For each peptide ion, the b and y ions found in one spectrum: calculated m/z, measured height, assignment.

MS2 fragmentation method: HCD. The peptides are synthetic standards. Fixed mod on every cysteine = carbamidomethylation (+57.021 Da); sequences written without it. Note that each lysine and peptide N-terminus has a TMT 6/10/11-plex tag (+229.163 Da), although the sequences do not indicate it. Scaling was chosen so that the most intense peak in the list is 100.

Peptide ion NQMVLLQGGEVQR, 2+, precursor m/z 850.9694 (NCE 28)
    175.119=65 = y1
    303.178=13 = y2
    344.213=71 = b1
    402.246=45 = y3
    472.272=64 = b2
    588.310=8 = y5
    603.312=71 = b3
    645.331=43 = y6
    702.381=100 = b4
    773.390=45 = y7
    815.465=99 = b5
    886.474=55 = y8
    928.549=55 = b6
    999.558=57 = y9
    1056.607=29 = b7
    1098.627=34 = y10
    1113.629=5 = b8
    1170.650=4 = b9
    1229.667=27 = y11
    1299.693=16 = b10
    1357.726=18 = y12
    1398.761=6 = b11
    1526.820=10 = b12

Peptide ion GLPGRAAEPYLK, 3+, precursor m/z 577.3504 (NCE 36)
    287.192=14 = b1
    355.729=23 = b5(2+)
    375.242=14 = y4(2+)
    376.276=42 = y1
    391.248=3 = b6(2+)
    400.276=42 = b2
    426.766=8 = b7(2+)
    489.360=35 = y2
    491.288=76 = b8(2+)
    497.328=1 = b3
    539.814=6 = b9(2+)
    554.350=7 = b4
    617.361=1 = y9(2+)
    621.346=12 = b10(2+)
    652.423=20 = y3
    665.888=21 = y10(2+)
    677.888=10 = b11(2+)
    722.430=4 = y11(2+)
    749.476=100 = y4
    852.525=1 = b7
    878.518=7 = y5
    949.556=6 = y6
    981.568=10 = b8
    1020.593=9 = y7
    1241.684=4 = b10
    1354.768=2 = b11

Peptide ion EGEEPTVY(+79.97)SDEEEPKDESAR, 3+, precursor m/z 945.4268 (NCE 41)
    175.119=46 = y1
    246.156=7 = y2
    333.188=35 = y3
    359.213=35 = b1
    416.234=19 = b2
    462.231=87 = y4
    516.288=50 = y7(2+)
    545.277=66 = b3
    577.258=19 = y5
    580.809=13 = y8(2+)
    645.330=15 = y9(2+)
    674.319=100 = b4
    709.852=27 = y10(2+)
    771.372=11 = b5
    872.420=37 = b6
    971.488=25 = b7
    1031.568=34 = y7
    1080.980=4 = y16(2+)
    1160.611=8 = y8
    1289.653=7 = y9
    1418.696=8 = y10

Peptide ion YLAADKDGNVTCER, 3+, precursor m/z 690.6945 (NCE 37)
    175.119=97 = y1
    304.162=9 = y2
    393.234=66 = b1
    464.192=7 = y3
    506.318=41 = b2
    560.842=11 = b6(2+)
    565.240=16 = y4
    577.355=33 = b3
    618.355=48 = b7(2+)
    646.866=13 = b8(2+)
    648.392=17 = b4
    654.332=73 = y9(2+)
    664.308=6 = y5
    703.888=62 = b9(2+)
    711.846=6 = y10(2+)
    747.364=14 = y11(2+)
    753.422=23 = b10(2+)
    763.419=50 = b5
    778.351=3 = y6
    782.883=25 = y12(2+)
    803.946=12 = b11(2+)
    835.373=100 = y7
    839.425=32 = y13(2+)
    948.482=30 = b13(2+)
    950.400=16 = y8
    1493.722=3 = y11

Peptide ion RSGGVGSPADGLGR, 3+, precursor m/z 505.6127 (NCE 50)
    175.119=39 = y1
    193.639=5 = b1(2+)
    232.140=8 = y2
    237.155=1 = b2(2+)
    265.666=2 = b3(2+)
    294.177=13 = b4(2+)
    343.711=2 = b5(2+)
    345.224=4 = y3
    372.222=11 = b6(2+)
    386.271=6 = b1
    402.246=100 = y4
    415.738=10 = b7(2+)
    464.264=2 = b8(2+)
    499.783=2 = b9(2+)
    517.273=31 = y5
    530.325=3 = b3
    557.296=3 = b10(2+)
    587.346=9 = b4
    588.310=24 = y6
    685.363=4 = y7
    686.415=4 = b5
    743.436=6 = b6
    829.416=2 = y9
    830.468=5 = b7